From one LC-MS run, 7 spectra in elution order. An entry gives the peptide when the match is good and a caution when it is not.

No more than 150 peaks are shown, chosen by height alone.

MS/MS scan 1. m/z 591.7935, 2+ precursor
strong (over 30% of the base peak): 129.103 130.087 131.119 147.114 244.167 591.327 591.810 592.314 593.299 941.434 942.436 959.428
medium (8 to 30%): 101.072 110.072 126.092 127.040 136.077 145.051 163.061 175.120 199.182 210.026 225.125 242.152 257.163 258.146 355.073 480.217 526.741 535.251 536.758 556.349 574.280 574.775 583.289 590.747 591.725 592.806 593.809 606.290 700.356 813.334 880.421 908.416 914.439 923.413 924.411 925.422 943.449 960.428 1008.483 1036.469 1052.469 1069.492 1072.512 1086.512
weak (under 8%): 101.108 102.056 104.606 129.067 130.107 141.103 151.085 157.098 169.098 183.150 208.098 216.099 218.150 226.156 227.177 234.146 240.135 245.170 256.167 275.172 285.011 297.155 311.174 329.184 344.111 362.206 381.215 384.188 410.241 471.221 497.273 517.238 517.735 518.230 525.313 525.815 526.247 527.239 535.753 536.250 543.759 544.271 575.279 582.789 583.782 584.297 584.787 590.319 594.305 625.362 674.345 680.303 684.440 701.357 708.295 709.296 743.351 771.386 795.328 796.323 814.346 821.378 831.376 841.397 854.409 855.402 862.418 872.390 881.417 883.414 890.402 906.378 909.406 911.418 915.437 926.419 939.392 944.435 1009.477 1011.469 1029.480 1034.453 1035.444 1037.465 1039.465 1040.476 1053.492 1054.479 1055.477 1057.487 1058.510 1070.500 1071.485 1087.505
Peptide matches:
- LQSNNELSQK, carrying a sodium ion in place of a proton (+21.982 Da) at an undetermined site (very likely)
Ions assigned: 147.11 -> y1, 275.17 -> y2, 362.21 -> y3, 854.41 -> y7, 941.43 -> y8, 471.22 -> y8²⁺, 1069.49 -> y9, 535.25 -> y9²⁺, 242.15 -> b2, 329.18 -> b3, 708.30 -> b6, 821.38 -> b7, 908.42 -> b8, 1036.47 -> b9, 129.10 -> y1-H2O, 130.09 -> y1-NH3, 257.16 -> y2-H2O, 258.15 -> y2-NH3, 923.41 -> y8-H2O, 924.41 -> y8-NH3, 1052.47 -> y9-NH3, 526.25 -> y9-H2O²⁺, 526.74 -> y9-NH3²⁺, 225.13 -> b2-NH3, 311.17 -> b3-H2O, 890.40 -> b8-H2O, 680.30 -> a6, 880.42 -> a8, 1008.48 -> a9, 582.79 -> precursor-H2O²⁺, 101.07 -> imm(Q), 101.11 -> imm(K), 130.11 -> y1-H2O 13C, 527.24 -> y9-NH3²⁺ 13C, 535.75 -> y9²⁺ 13C, 536.25 -> y9²⁺ 13C2, 709.30 -> b6 13C, 881.42 -> a8 13C, 925.42 -> y8-NH3 13C, 926.42 -> y8-NH3 13C2, 942.44 -> y8 13C, 1037.47 -> b9 13C, 1070.50 -> y9 13C

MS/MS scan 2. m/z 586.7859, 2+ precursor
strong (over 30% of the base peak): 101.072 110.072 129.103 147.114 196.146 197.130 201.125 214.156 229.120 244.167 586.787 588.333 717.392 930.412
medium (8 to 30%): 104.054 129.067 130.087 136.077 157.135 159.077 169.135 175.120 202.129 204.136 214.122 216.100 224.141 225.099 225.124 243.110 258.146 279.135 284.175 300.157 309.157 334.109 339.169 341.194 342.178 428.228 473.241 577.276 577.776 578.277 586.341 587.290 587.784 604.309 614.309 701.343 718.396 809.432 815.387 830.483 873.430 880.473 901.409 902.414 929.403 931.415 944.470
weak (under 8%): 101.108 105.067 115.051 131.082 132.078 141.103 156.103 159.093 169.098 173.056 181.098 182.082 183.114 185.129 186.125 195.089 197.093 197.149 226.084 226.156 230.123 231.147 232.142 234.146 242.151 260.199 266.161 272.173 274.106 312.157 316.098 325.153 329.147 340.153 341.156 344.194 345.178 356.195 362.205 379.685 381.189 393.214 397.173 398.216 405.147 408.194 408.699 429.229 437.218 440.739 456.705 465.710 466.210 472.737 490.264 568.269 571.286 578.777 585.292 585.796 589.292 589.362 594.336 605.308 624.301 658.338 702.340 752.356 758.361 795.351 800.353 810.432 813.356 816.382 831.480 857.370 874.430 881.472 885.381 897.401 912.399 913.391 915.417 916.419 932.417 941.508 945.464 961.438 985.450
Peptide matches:
- QIDGGSWSHGK picked at isotope +1 (near certain)
Ions assigned: 147.11 -> y1, 204.14 -> y2, 341.19 -> y3, 428.23 -> y4, 614.31 -> y5, 701.34 -> y6, 758.36 -> y7, 379.69 -> y7²⁺, 815.39 -> y8, 408.19 -> y8²⁺, 930.41 -> y9, 465.71 -> y9²⁺, 242.15 -> b2, 129.10 -> y1-H2O, 130.09 -> y1-NH3, 186.13 -> y2-H2O, 912.40 -> y9-H2O, 913.39 -> y9-NH3, 456.71 -> y9-H2O²⁺, 224.14 -> b2-H2O, 225.12 -> b2-NH3, 339.17 -> b3-H2O, 340.15 -> b3-NH3, 397.17 -> b4-NH3, 813.36 -> b8-H2O, 101.07 -> a1, 214.16 -> a2, 577.28 -> precursor-H2O²⁺, 101.11 -> imm(K), 110.07 -> imm(H), 159.09 -> imm(W), 408.70 -> y8²⁺ 13C, 429.23 -> y4 13C, 466.21 -> y9²⁺ 13C, 577.78 -> precursor-H2O²⁺ 13C, 578.28 -> precursor-H2O²⁺ 13C2, 578.78 -> precursor-H2O²⁺ 13C3, 931.42 -> y9 13C, 932.42 -> y9 13C2

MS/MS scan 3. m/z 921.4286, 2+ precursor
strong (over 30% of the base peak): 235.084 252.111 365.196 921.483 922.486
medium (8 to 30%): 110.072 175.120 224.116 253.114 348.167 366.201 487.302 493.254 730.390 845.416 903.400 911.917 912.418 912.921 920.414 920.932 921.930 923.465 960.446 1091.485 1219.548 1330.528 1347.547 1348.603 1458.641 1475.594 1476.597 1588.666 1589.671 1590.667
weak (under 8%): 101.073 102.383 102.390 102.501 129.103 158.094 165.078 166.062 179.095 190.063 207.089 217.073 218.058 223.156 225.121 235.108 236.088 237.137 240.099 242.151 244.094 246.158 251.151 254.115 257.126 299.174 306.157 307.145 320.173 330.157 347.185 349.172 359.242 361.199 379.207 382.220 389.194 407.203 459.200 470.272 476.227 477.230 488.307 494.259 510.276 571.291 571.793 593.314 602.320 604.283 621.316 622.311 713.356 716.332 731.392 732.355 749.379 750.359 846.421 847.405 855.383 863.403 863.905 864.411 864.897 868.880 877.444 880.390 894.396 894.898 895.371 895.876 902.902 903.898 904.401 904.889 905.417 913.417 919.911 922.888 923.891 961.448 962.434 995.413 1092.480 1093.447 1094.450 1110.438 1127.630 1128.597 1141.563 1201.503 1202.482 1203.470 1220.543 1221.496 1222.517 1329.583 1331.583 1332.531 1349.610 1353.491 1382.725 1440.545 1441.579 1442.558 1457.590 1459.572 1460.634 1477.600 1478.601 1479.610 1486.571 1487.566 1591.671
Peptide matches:
- NHLQQQMDDQDQLAR picked at isotope +2 (near certain)
Ions assigned: 175.12 -> y1, 246.16 -> y2, 359.24 -> y3, 487.30 -> y4, 730.39 -> y6, 845.42 -> y7, 960.45 -> y8, 1091.49 -> y9, 1219.55 -> y10, 863.40 -> y14²⁺, 252.11 -> b2, 365.20 -> b3, 493.25 -> b4, 621.32 -> b5, 749.38 -> b6, 158.09 -> y1-NH3, 470.27 -> y4-NH3, 713.36 -> y6-NH3, 1329.58 -> y11-H2O, 1458.64 -> y12-NH3, 235.08 -> b2-NH3, 347.19 -> b3-H2O, 348.17 -> b3-NH3, 476.23 -> b4-NH3, 604.28 -> b5-NH3, 732.36 -> b6-NH3, 1093.45 -> b9-NH3, 1221.50 -> b10-NH3, 224.12 -> a2, 911.92 -> precursor-NH3²⁺, 223.16 -> int. HL-CO, 242.15 -> int. LQ, 244.09 -> int. DQ, 251.15 -> int. HL, 257.13 -> int. QQ, 101.07 -> imm(Q), 110.07 -> imm(H), 225.12 -> a2 13C, 236.09 -> b2-NH3 13C, 253.11 -> b2 13C, 254.12 -> b2 13C2, 349.17 -> b3-NH3 13C, 366.20 -> b3 13C, 477.23 -> b4-NH3 13C, 488.31 -> y4 13C, 494.26 -> b4 13C, 731.39 -> y6 13C, 846.42 -> y7 13C, 863.91 -> y14²⁺ 13C, 864.41 -> y14²⁺ 13C2, 912.42 -> precursor-NH3²⁺ 13C, 912.92 -> precursor-NH3²⁺ 13C2, 913.42 -> precursor-NH3²⁺ 13C3, 961.45 -> y8 13C, 1092.48 -> y9 13C, 1094.45 -> b9-NH3 13C, 1220.54 -> y10 13C

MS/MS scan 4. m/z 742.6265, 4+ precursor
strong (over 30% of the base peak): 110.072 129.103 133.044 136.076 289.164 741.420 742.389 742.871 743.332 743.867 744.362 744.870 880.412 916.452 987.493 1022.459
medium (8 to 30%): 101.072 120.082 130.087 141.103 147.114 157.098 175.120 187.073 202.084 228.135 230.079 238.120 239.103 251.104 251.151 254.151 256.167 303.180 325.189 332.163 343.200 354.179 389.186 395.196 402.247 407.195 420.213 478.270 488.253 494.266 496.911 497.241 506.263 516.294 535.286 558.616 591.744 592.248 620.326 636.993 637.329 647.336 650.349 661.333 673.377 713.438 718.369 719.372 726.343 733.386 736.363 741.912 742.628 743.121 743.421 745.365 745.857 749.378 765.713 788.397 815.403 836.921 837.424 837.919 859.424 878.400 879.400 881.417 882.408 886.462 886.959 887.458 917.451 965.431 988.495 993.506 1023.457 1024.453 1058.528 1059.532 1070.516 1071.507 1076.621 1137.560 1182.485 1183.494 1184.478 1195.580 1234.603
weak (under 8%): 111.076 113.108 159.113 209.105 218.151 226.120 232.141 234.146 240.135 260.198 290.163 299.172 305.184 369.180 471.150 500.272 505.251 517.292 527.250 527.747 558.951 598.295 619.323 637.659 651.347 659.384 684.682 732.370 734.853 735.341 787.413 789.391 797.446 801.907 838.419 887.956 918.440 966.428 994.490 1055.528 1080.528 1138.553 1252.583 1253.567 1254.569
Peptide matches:
- RYPNQQEHLAHNIAVHAAGADAAIQDR picked at isotope +1 (likely)
- RYPN(deam)QQEHLAHNIAVHAAGADAAIQDR (long shot)
The extra dalton could be deamidation or an isotope peak.
Ions assigned (best match): 175.12 -> y1, 673.38 -> y6, 788.40 -> y7, 859.42 -> y8, 916.45 -> y9, 987.49 -> y10, 1058.53 -> y11, 1195.58 -> y12, 598.30 -> y12²⁺, 527.25 -> b8²⁺, 496.91 -> b12³⁺, 836.92 -> b14²⁺, 886.46 -> b15²⁺, 636.99 -> b16³⁺, 256.17 -> int. AAI, 299.17 -> int. NIA, 101.07 -> imm(Q), 110.07 -> imm(H), 136.08 -> imm(Y), 111.08 -> imm(H) 13C, 497.24 -> b12³⁺ 13C, 527.75 -> b8²⁺ 13C, 637.33 -> b16³⁺ 13C, 637.66 -> b16³⁺ 13C2, 837.42 -> b14²⁺ 13C, 837.92 -> b14²⁺ 13C2, 838.42 -> b14²⁺ 13C3, 886.96 -> b15²⁺ 13C, 887.46 -> b15²⁺ 13C2, 887.96 -> b15²⁺ 13C3, 917.45 -> y9 13C, 988.50 -> y10 13C, 1059.53 -> y11 13C

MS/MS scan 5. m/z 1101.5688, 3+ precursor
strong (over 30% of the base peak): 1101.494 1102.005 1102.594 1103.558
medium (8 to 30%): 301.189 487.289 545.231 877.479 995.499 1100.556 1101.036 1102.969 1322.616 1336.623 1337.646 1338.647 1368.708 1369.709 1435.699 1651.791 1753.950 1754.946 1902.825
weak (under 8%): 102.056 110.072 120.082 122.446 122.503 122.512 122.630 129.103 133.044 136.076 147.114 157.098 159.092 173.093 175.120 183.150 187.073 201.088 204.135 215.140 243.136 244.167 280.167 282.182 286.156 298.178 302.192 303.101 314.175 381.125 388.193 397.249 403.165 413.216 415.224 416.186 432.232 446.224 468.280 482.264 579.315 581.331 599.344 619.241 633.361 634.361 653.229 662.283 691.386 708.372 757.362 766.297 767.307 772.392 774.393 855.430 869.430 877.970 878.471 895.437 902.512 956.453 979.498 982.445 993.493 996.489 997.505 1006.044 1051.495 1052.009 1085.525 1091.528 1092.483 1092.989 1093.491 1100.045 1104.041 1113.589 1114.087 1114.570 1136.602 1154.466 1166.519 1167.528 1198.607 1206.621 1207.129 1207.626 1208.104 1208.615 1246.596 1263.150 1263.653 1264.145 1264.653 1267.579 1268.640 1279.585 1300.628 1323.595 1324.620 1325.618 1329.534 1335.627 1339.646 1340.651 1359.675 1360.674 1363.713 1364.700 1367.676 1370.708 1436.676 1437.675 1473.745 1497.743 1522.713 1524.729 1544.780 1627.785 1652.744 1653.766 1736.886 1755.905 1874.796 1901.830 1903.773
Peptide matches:
- AELTC(cam)SIIGESQTGVPIAIINHPSGNNIHEK picked at isotope +3 (near certain)
Ions assigned: 147.11 -> y1, 413.22 -> y3, 995.50 -> y9, 1246.60 -> y11, 1359.68 -> y12, 772.39 -> y14²⁺, 1753.95 -> y16, 877.48 -> y16²⁺, 1006.04 -> y19²⁺, 1113.59 -> y21²⁺, 1206.62 -> y23²⁺, 1263.15 -> y24²⁺, 201.09 -> b2, 314.18 -> b3, 415.22 -> b4, 662.28 -> b6, 129.10 -> y1-H2O, 1736.89 -> y16-NH3, 757.36 -> b7-H2O, 1435.70 -> b28-NH3²⁺, 173.09 -> a2, 102.06 -> imm(E), 110.07 -> imm(H), 133.04 -> imm(C(cam)), 1114.09 -> y21²⁺ 13C, 1207.13 -> y23²⁺ 13C, 1207.63 -> y23²⁺ 13C2, 1263.65 -> y24²⁺ 13C, 1264.15 -> y24²⁺ 13C2, 1264.65 -> y24²⁺ 13C3, 1360.67 -> y12 13C, 1754.95 -> y16 13C

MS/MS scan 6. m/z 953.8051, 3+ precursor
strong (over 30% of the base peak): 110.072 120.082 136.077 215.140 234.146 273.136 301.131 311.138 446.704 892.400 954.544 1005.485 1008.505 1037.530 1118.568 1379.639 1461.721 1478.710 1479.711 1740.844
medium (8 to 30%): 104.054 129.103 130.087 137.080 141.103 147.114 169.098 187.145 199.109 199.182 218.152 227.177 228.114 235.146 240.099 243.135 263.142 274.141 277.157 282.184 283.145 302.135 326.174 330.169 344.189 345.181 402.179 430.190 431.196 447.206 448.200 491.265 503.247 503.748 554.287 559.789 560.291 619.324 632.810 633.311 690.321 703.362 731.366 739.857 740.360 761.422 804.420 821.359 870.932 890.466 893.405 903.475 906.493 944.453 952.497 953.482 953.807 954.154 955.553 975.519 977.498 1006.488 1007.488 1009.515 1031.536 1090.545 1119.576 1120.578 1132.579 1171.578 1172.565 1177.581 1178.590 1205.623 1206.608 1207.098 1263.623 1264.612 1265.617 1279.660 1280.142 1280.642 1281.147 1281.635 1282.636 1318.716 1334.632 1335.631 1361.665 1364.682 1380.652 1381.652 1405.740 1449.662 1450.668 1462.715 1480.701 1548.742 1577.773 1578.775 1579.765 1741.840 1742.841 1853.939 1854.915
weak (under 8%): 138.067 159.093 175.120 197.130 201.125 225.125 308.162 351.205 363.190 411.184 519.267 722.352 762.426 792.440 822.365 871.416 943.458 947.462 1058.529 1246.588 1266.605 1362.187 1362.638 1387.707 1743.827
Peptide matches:
- HYFTGTNALIYVVDSSDVDRLEESK picked at isotope +1 (near certain)
Ions assigned: 147.11 -> y1, 234.15 -> y2, 363.19 -> y3, 761.42 -> y6, 975.52 -> y8, 1090.55 -> y9, 1177.58 -> y10, 1264.61 -> y11, 632.81 -> y11²⁺, 1379.64 -> y12, 690.32 -> y12²⁺, 1478.71 -> y13, 739.86 -> y13²⁺, 1577.77 -> y14, 1740.84 -> y15, 870.93 -> y15²⁺, 1853.94 -> y16, 301.13 -> b2, 448.20 -> b3, 821.36 -> b7, 411.18 -> b7²⁺, 892.40 -> b8, 446.70 -> b8²⁺, 1005.49 -> b9, 503.25 -> b9²⁺, 1118.57 -> b10, 559.79 -> b10²⁺, 129.10 -> y1-H2O, 130.09 -> y1-NH3, 345.18 -> y3-H2O, 1246.59 -> y11-H2O, 430.19 -> b3-H2O, 402.18 -> b7-H2O²⁺, 1263.62 -> b11-H2O, 273.14 -> a2, 947.46 -> precursor-H2O³⁺, 199.18 -> int. LI-CO, 215.14 -> int. LE-CO, 225.13 -> int. LE-H2O, 227.18 -> int. LI, 235.15 -> int. YV-CO, 243.14 -> int. LE, 263.14 -> int. YV, 277.16 -> int. IY, 302.14 -> int. VDS, 110.07 -> imm(H), 120.08 -> imm(F), 136.08 -> imm(Y), 137.08 -> imm(Y) 13C, 274.14 -> a2 13C, 431.20 -> b3-H2O 13C, 447.21 -> b8²⁺ 13C, 503.75 -> b9²⁺ 13C, 560.29 -> b10²⁺ 13C, 633.31 -> y11²⁺ 13C, 740.36 -> y13²⁺ 13C, 762.43 -> y6 13C, 822.37 -> b7 13C, 893.41 -> b8 13C, 1006.49 -> b9 13C, 1007.49 -> b9 13C2, 1119.58 -> b10 13C, 1120.58 -> b10 13C2, 1178.59 -> y10 13C, 1265.62 -> y11 13C, 1380.65 -> y12 13C, 1381.65 -> y12 13C2, 1479.71 -> y13 13C, 1480.70 -> y13 13C2, 1578.78 -> y14 13C, 1579.77 -> y14 13C2, 1741.84 -> y15 13C, 1742.84 -> y15 13C2

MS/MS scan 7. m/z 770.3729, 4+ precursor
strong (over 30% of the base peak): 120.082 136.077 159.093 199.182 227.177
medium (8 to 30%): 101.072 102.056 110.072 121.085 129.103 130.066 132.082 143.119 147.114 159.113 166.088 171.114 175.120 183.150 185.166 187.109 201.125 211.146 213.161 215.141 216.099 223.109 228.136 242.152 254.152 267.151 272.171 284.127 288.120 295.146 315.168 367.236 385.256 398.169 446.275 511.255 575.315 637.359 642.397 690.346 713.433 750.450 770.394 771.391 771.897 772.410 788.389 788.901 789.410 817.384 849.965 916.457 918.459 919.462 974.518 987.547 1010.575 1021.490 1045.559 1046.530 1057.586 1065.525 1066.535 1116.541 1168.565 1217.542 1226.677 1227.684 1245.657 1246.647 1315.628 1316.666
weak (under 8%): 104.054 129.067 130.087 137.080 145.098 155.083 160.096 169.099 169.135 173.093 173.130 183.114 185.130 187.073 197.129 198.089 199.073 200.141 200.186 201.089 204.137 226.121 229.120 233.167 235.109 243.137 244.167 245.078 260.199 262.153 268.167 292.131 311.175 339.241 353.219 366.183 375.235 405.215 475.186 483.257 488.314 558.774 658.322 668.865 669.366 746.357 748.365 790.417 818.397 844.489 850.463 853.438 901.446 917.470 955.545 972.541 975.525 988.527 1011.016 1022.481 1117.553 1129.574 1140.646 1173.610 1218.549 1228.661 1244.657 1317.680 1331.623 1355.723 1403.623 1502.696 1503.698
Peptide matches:
- KGSSWEAAVEDGWVPGENLFEVDEAISR picked at isotope +1 (very likely)
Ions assigned: 175.12 -> y1, 262.15 -> y2, 375.24 -> y3, 446.28 -> y4, 575.32 -> y5, 690.35 -> y6, 789.41 -> y7, 918.46 -> y8, 1065.53 -> y9, 788.39 -> y14²⁺, 746.36 -> b7, 817.38 -> b8, 916.46 -> b9, 1217.54 -> b12, 1403.62 -> b13, 1502.70 -> b14, 901.45 -> y8-NH3, 169.10 -> b2-NH3, 242.15 -> int. AAV, 254.15 -> int. VPG, 284.13 -> int. PGE, 398.17 -> int. PGEN, 511.26 -> int. PGENL, 658.32 -> int. PGENLF, 102.06 -> imm(E), 120.08 -> imm(F), 159.09 -> imm(W), 121.09 -> imm(F) 13C, 160.10 -> imm(W) 13C, 790.42 -> y7 13C, 919.46 -> y8 13C, 1066.54 -> y9 13C, 1218.55 -> b12 13C, 1503.70 -> b14 13C

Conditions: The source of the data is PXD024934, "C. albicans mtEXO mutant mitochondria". The specimen is from Candida albicans. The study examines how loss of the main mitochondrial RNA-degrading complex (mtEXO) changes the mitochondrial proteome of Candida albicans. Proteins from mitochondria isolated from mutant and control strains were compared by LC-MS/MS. Recorded for this sample: material: isolated mitochondria; extract: FASP trypsin digest. Cleavage enzyme: trypsin. Mass spectrometer LTQ Orbitrap Elite, fragmentation HCD.